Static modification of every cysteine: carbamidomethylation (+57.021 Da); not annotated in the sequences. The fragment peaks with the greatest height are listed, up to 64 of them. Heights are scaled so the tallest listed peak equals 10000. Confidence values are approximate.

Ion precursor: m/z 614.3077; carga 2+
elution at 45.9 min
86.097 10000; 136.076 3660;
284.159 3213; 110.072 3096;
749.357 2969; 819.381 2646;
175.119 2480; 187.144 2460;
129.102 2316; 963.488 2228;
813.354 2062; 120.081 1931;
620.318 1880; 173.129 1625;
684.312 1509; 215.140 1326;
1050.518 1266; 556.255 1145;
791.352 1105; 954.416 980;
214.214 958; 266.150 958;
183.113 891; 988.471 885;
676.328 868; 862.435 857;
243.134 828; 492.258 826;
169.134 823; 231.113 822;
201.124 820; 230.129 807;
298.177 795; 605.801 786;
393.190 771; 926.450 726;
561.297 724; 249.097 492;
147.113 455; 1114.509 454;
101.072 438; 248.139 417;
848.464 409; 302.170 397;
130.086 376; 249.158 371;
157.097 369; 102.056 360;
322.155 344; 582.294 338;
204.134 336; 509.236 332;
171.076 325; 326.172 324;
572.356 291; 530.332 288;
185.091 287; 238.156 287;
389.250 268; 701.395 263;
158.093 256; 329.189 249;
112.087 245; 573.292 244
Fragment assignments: 175.119 [y1]; 322.155 [y2]; 393.190 [y3]; 556.255 [y4]; 684.312 [y5]; 813.354 [y6]; 926.450 [y7]; 1114.509 [y9]; 201.124 [b2]; 302.170 [b3]; 158.093 [y1-NH3]; 492.258 [y4-CH4SO]; 620.318 [y5-CH4SO]; 749.357 [y6-CH4SO]; 862.435 [y7-CH4SO]; 963.488 [y8-CH4SO]; 1050.518 [y9-CH4SO]; 183.113 [b2-H2O]; 284.159 [b3-H2O]; 173.129 [a2]; 605.801 [p-NH3++]; 187.144 [int. TL-CO]; 215.140 [int. TL]; 243.134 [int. LE]; 86.097 [Imm-L/I]; 101.072 [Imm-Q]; 102.056 [Imm-E]; 112.087 [Imm-R-NH3]; 136.076 [Imm-Y]
Proposed peptide: ISTLEQYAM(+15.99)R - 99%
Mods: oxidation on M9 | Molecular formula: C52H86N14O18S | Monoisotopic mass: 1226.5965 Da | Mass error: +3.5 ppm | Bond coverage: 9 of 9 | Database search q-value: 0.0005 | Protein match: T-complex protein 1 subunit epsilon (DPMN_078867, A0A9D3YRZ6) | Measured neutral mass: 1226.601 Da | Order not fixed by the main ion series: none

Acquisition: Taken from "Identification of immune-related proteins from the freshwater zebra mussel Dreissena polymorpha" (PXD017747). Source organism: Dreissena polymorpha. The proteins underwent trypsin digestion. Instrument for these spectra: Q Exactive HF.